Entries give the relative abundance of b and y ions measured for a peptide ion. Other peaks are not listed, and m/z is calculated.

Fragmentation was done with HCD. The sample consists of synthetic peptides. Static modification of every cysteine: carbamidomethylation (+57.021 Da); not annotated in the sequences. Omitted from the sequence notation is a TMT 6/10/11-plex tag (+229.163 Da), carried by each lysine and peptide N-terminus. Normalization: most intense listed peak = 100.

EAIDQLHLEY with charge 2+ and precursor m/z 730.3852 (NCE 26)
359.2128;2.0 [b1]
424.2078;2.0 [y3]
518.7849;100.0 [b7^2]
543.3340;3.0 [b3]
575.3269;55.0 [b8^2]
639.8482;96.0 [b9^2]
658.3609;15.0 [b4]
674.3508;2.0 [y5]
786.4195;21.0 [b5]
802.4094;3.0 [y6]
899.5035;59.0 [b6]
1036.5625;7.0 [b7]

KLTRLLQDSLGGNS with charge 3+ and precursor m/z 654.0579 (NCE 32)
106.0499;19.2 [y1]
220.0928;35.9 [y2]
277.1143;5.1 [y3]
294.2177;10.3 [b1^2]
334.1357;11.5 [y4]
350.7597;5.1 [b2^2]
401.2836;3.8 [b3^2]
447.2198;3.8 [y5]
479.3341;10.3 [b4^2]
534.2518;1.3 [y6]
535.8762;6.4 [b5^2]
587.4281;2.6 [b1]
592.4182;12.8 [b6^2]
656.4474;19.2 [b7^2]
713.9609;97.4 [b8^2]
757.4769;100.0 [b9^2]
814.0190;44.9 [b10^2]
842.5297;57.7 [b11^2]
871.0405;77.0 [b12^2]
928.0619;20.5 [b13^2]

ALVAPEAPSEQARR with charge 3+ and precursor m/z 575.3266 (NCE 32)
175.1190;18.0 [y1]
265.6615;14.0 [y4^2]
301.2073;9.0 [b1]
330.1828;1.0 [y5^2]
402.2572;1.0 [y3]
414.2914;13.0 [b2]
422.2252;30.0 [y7^2]
457.7438;100.0 [y8^2]
513.3598;27.0 [b3]
530.3157;3.0 [y4]
570.7914;15.0 [y10^2]
584.3969;62.0 [b4]
606.3100;10.0 [y11^2]
655.8442;10.0 [y12^2]
659.3583;1.0 [y5]
712.3862;11.0 [y13^2]
746.3904;3.0 [y6]
775.4304;15.0 [b13^2]
810.4922;35.0 [b6]
843.4431;10.0 [y7]
881.5294;13.0 [b7]
914.4802;2.0 [y8]
1140.5756;2.0 [y10]
1194.6567;2.0 [b10]

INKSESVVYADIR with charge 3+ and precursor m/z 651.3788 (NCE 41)
175.1190;31.0 [y1]
288.2030;100.0 [y2]
343.2543;6.0 [b1]
407.7812;2.0 [b3^2]
451.2972;2.0 [b4^2]
457.2972;2.0 [b2]
515.8185;13.0 [b5^2]
559.3345;26.0 [b6^2]
608.8687;23.0 [b7^2]
637.3304;2.0 [y5]
658.4030;14.0 [b8^2]
736.3988;2.0 [y6]
739.9346;3.0 [b9^2]
805.4410;2.0 [y12^2]
832.9666;6.0 [b11^2]
835.4672;1.0 [y7]
922.4993;3.0 [y8]
1030.6298;2.0 [b5]
1051.5419;1.0 [y9]
1117.6617;1.0 [b6]
1138.5739;2.0 [y10]

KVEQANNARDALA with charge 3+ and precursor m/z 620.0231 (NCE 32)
203.1390;17.0 [y2]
294.2177;34.0 [b1^2]
343.7519;31.0 [b2^2]
408.2732;100.0 [b3^2]
472.3025;58.0 [b4^2]
507.8210;34.0 [b5^2]
545.3042;6.0 [y5]
564.8425;39.0 [b6^2]
587.4281;5.0 [b1]
616.3413;8.0 [y6]
621.8640;38.0 [b7^2]
657.3825;24.0 [b8^2]
730.3842;12.0 [y7]
792.9465;8.0 [b10^2]
828.4651;9.0 [b11^2]
844.4272;26.0 [y8]
915.4643;18.0 [y9]
1043.5228;15.0 [y10]
1172.5654;6.0 [y11]
1271.6339;7.0 [y12]

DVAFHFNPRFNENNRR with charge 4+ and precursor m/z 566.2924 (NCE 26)
175.1190;90.9 [y1]
280.1566;90.9 [y4^2]
345.1971;27.3 [b1]
400.2186;100.0 [b5^2]
473.7528;18.2 [b6^2]
488.5799;9.1 [y11^3]
515.3027;45.5 [b3]
530.7743;36.4 [b7^2]
534.2662;36.4 [y12^3]
583.2890;18.2 [y13^3]
601.8105;36.4 [y9^2]
606.9680;18.2 [y14^3]
639.9908;36.4 [y15^3]
658.8320;45.5 [y10^2]
662.3711;90.9 [b4]
696.6835;100.0 [b15^3]
732.3661;81.8 [y11^2]
800.8956;18.2 [y12^2]
852.4282;36.4 [b12^2]

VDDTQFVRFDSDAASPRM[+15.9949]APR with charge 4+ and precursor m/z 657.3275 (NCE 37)
175.1190;34.5 [y1]
272.1717;17.2 [y2]
329.2386;13.8 [b1]
343.2088;17.2 [y3]
444.2656;24.1 [b2]
486.7558;37.9 [y9^2]
559.2925;79.3 [b3]
587.7853;6.9 [y11^2]
595.8220;10.3 [b8^2]
660.3402;17.2 [b4]
690.0058;17.2 [y18^3]
713.0219;6.9 [b17^3]
718.8330;6.9 [y13^2]
726.8697;31.0 [b10^2]
728.3481;3.4 [y19^3]
770.3857;13.8 [b11^2]
788.3987;31.0 [b5]
827.8992;100.0 [b12^2]
863.4177;27.6 [b13^2]
898.9363;20.7 [b14^2]
935.4672;10.3 [b6]
942.4523;6.9 [b15^2]

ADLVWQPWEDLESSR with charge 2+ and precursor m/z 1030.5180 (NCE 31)
175.1190;17.0 [y1]
301.2073;20.0 [b1]
349.1830;22.0 [y3]
416.2343;75.0 [b2]
529.3184;52.0 [b3]
591.3097;59.0 [y5]
628.3867;99.0 [b4]
706.3366;10.0 [y6]
814.4661;48.0 [b5]
942.5247;100.0 [b6]
1118.5112;93.0 [y9]
1246.5698;32.0 [y10]
1354.6993;6.0 [b9]
1432.6492;67.0 [y11]
1469.7262;21.0 [b10]
1531.7175;24.0 [y12]
1644.8016;27.0 [y13]
1711.8529;7.0 [b12]
1885.9170;6.0 [b14]

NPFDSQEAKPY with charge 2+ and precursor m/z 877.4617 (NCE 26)
279.1339;4.0 [y2]
344.2131;36.0 [b1]
588.3343;5.0 [b3]
636.3918;6.0 [y3]
703.3613;38.0 [b4]
705.8588;4.0 [y10^2]
707.4290;9.0 [y4]
738.3984;100.0 [b9^2]
786.9247;4.0 [b10^2]
790.3933;2.0 [b5]
836.4716;5.0 [y5]
918.4518;4.0 [b6]
964.5301;3.0 [y6]
1047.4945;9.0 [b7]
1051.5621;34.0 [y7]
1118.5316;7.0 [b8]
1166.5891;4.0 [y8]
1313.6575;1.0 [y9]
1410.7102;29.0 [y10]
1475.7894;2.0 [b9]

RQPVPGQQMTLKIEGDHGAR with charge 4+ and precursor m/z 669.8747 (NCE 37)
175.1190;34.5 [y1]
257.6686;6.9 [b2^2]
303.1775;6.9 [y3]
306.1950;6.9 [b3^2]
355.7292;20.7 [b4^2]
386.2713;6.9 [b1]
404.2556;6.9 [b5^2]
432.7663;6.9 [b6^2]
440.2365;100.0 [y4]
496.7956;10.3 [b7^2]
560.8249;20.7 [b8^2]
606.3383;10.3 [y9^2]
608.3624;10.3 [b12^3]
612.2849;10.3 [y6]
626.3451;13.8 [b9^2]
656.3492;6.9 [y16^3]
676.8690;10.3 [b10^2]
689.0713;10.3 [b14^3]
710.4510;10.3 [b4]
713.4042;13.8 [y11^2]
733.4110;3.4 [b11^2]
746.4207;51.7 [b16^3]
778.9244;10.3 [y12^2]
811.1142;3.4 [b18^3]
834.7932;6.9 [b19^3]
842.9537;3.4 [y13^2]
854.4115;6.9 [y8]
906.9830;3.4 [y14^2]
935.4938;6.9 [y15^2]
984.0201;20.7 [y16^2]